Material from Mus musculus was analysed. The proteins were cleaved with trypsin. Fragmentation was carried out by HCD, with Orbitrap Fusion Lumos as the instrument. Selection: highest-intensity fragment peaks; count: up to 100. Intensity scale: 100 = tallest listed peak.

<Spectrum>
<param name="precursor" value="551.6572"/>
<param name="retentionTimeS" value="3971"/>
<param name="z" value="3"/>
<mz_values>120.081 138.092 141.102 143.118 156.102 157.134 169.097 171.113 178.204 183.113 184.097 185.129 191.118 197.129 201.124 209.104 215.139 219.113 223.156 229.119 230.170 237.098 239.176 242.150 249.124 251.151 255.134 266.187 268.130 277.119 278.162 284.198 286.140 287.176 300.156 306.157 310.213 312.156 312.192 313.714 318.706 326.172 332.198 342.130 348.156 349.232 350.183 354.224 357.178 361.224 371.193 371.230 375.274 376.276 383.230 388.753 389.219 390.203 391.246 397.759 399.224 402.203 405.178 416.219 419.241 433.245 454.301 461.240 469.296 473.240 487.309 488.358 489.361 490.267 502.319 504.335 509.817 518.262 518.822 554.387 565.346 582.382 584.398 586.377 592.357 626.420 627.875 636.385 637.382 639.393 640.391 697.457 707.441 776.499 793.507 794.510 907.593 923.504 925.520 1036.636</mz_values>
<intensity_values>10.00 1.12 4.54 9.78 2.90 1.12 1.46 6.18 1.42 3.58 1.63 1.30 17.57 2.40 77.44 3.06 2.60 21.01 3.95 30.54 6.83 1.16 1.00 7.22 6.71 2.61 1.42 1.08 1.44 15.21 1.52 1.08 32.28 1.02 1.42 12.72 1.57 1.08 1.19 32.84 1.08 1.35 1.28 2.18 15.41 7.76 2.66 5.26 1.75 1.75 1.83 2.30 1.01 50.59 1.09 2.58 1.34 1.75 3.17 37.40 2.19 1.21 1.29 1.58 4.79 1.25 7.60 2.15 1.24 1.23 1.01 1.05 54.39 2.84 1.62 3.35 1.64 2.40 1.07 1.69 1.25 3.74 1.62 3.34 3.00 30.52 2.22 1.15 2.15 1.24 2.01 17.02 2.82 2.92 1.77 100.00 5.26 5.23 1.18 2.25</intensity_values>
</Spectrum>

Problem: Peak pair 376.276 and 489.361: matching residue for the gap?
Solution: The gap amounts to 113.085; the matching residue is leucine or isoleucine (L/I) at residue mass 113.084.

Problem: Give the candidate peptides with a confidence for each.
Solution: DLGLAFEIPAHIK(tmt)
Confidence: 0.99

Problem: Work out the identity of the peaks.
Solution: {"immonium F": 120.081, "int PA-CO": 141.102, "int LG-CO": 143.118, "int LA-CO": 157.134, "int PA": 169.097, "int LG": 171.113, "int LA": 185.129, "int AF-CO": 191.118, "a2": 201.124, "int AH": 209.104, "int AF": 219.113, "int HI-CO": 223.156, "b2": 229.119, "tag ion": 230.170, "int GLA": 242.150, "int FE-CO": 249.124, "int HI": 251.151, "b3-H2O": 268.130, "int FE": 277.119, "int LGL": 284.198, "b3": 286.140, "int PAH": 306.157, "y3 2+": 313.714, "int LAF": 332.198, "int AFE": 348.156, "y4 2+": 349.232, "a4": 371.230, "y1": 376.276, "int GLAF": 389.219, "int FEI": 390.203, "y5 2+": 397.759, "b4": 399.224, "int IPAH": 419.241, "y6 2+": 454.301, "int LAFE": 461.240, "y2": 489.361, "y7-H2O 2+": 509.817, "y7 2+": 518.822, "y8 2+": 592.357, "y3": 626.420, "y9 2+": 627.875, "y4": 697.457, "y5": 794.510, "y6": 907.593, "y7": 1036.636}

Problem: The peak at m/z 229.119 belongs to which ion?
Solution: Peak m/z 229.119 -> b2: the first 2 residues (DL), charge 1+.

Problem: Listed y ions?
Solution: y1, y2, y3, y4, y5, y6, y7, y8 and y9.

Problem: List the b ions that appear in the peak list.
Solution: b2, b3 and b4.